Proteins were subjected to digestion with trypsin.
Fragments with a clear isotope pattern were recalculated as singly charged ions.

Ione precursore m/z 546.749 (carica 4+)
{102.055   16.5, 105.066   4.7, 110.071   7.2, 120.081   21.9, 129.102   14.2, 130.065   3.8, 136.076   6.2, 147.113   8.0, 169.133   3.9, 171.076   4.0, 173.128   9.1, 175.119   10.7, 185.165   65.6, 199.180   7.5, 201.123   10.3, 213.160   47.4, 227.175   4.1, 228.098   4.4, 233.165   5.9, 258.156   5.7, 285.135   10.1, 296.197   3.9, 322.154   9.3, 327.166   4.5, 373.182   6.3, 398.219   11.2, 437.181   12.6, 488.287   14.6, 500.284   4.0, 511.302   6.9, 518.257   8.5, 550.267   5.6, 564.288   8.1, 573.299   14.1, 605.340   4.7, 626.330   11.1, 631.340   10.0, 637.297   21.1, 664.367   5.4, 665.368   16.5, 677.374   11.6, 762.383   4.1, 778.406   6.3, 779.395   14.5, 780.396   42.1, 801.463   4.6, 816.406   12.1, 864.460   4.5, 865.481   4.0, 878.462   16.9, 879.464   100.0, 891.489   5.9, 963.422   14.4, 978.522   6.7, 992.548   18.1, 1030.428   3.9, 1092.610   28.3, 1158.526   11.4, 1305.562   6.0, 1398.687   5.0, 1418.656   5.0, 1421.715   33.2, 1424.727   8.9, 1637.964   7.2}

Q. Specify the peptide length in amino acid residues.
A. Residues: 17.

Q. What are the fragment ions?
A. 175.119 is y1 +R; 322.154 is y2 +M[+15.9949]; 437.181 is y3 +D; 550.267 is y4 +L; 637.297 is y5 +S; 285.135 is b2 +HF; 398.219 is b3 +I; 511.302 is b4 +L; 626.330 is b5 +D; 1030.428 is b8 +EC[+57.0215]D; 1158.526 is b9 +K; 1305.562 is b10 +M[+15.9949]; 1418.656 is b11 +L; 258.156 is y2-64; 373.182 is y3-64; 573.299 is y5-64; 102.055 is imm. E; 110.071 is imm. H; 120.081 is imm. F

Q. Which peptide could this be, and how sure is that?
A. HFILDEC[+57.0215]DKM[+15.9949]LESLDM[+15.9949]R (0.99)

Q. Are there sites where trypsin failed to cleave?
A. 1 left uncut: after K9.

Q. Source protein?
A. DEAD-box ATP-dependent RNA helicase 56-like isoform X1 (LOC104211317, A0A1U7V108, Nicotiana sylvestris), residues 194 to 210 (shared; other genes: 4).